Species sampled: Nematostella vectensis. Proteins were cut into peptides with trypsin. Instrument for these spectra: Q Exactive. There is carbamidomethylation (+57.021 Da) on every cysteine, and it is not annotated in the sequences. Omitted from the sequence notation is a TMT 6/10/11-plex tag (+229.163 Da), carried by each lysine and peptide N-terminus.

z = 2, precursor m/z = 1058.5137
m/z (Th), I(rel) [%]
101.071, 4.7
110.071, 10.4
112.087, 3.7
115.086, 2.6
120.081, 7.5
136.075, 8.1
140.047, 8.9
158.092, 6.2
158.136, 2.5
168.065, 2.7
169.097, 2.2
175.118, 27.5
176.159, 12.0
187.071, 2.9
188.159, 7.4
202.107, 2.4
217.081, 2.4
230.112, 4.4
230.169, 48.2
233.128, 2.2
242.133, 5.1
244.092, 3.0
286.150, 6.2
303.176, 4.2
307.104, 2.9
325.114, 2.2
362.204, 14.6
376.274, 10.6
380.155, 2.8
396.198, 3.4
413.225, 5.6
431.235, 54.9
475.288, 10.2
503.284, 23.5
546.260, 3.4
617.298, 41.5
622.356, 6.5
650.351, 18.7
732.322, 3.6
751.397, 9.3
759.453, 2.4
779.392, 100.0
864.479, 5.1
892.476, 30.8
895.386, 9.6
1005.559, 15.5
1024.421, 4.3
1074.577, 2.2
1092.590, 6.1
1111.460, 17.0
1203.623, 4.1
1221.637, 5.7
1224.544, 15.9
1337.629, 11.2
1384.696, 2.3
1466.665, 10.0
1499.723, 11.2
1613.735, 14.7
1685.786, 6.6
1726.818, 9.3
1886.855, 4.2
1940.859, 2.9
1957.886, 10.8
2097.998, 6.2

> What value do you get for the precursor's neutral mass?
In daltons, 2115.013, from (m/z − 1.00728) × 2.

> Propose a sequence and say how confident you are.
1. CLFEILSEYDADQQR (0.99)

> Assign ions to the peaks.
101.071: imm(Q); 112.087: imm(R-17); 120.081: imm(F); 136.075: imm(Y); 158.092: y1-17; 175.118: y1; 187.071: int. DA; 217.081: int. SE; 230.169: intact tag; 244.092: int. DQ; 286.150: y2-17; 303.176: y2; 362.204: a1; 413.225: y3-18; 431.235: y3; 475.288: a2; 503.284: b2; 546.260: y4; 617.298: y5; 622.356: a3; 650.351: b3; 732.322: y6; 751.397: a4; 779.392: b4; 864.479: a5; 892.476: b5; 895.386: y7; 1005.559: b6; 1024.421: y8; 1074.577: b7-18; 1092.590: b7; 1111.460: y9; 1203.623: b8-18; 1221.637: b8; 1224.544: y10; 1337.629: y11; 1384.696: b9; 1466.665: y12; 1499.723: b10; 1613.735: y13; 1685.786: b12; 1726.818: y14

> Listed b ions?
b2, b3, b4, b5, b6, b7, b8, b9, b10 and b12.

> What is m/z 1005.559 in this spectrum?
That peak, m/z 1005.559, is b6: the first 6 residues (CLFEIL), charge 1+.

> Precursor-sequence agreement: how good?
From the calculated m/z, 1058.5146, an error of -0.8 ppm follows.